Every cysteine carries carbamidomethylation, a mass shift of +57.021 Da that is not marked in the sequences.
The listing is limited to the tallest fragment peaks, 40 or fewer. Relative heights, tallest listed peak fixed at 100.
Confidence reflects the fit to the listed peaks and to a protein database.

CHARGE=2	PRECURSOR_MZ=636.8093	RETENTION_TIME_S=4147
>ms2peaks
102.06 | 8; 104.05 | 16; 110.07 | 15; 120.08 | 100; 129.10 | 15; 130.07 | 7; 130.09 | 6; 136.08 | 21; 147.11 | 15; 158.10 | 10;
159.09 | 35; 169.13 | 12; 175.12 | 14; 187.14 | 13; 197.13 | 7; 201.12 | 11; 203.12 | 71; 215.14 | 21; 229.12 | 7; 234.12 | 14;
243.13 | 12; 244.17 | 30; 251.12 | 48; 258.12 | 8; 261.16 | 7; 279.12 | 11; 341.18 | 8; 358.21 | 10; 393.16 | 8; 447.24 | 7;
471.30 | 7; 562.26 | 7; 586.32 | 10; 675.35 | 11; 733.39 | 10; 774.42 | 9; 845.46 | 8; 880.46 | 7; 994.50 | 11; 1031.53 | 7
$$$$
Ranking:
1. FMNFFDLNPK (very high, 99%)
PTMs: none | Chemical formula: C61H85N13O15S | Matched intensity: 50% | Bond coverage: 8 of 9 | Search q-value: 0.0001 | Observed mass: 1271.604 Da | Residues whose order the peaks leave open: F1-M2
Peak identities: immonium M 104.05, immonium F 120.08, y1-H2O 129.10, y1-NH3 130.09, y1 147.11, internal-DL-CO 201.12, internal-DL 229.12, y2 244.17, a2 251.12, b2 279.12, y3-NH3 341.18, y3 358.21, b3 393.16, y4 471.30, y5 586.32, y6 733.39, y7 880.46, y8 994.50
Looks chimeric with: LEWAVLDWNK (2+), giving b2 243.13, y2 261.16, y3 447.24, y4 562.26, y5 675.35, y6 774.42, y7 845.46, y8 1031.53

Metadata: The protein sample was treated with trypsin for digestion. Fragmentation used: HCD.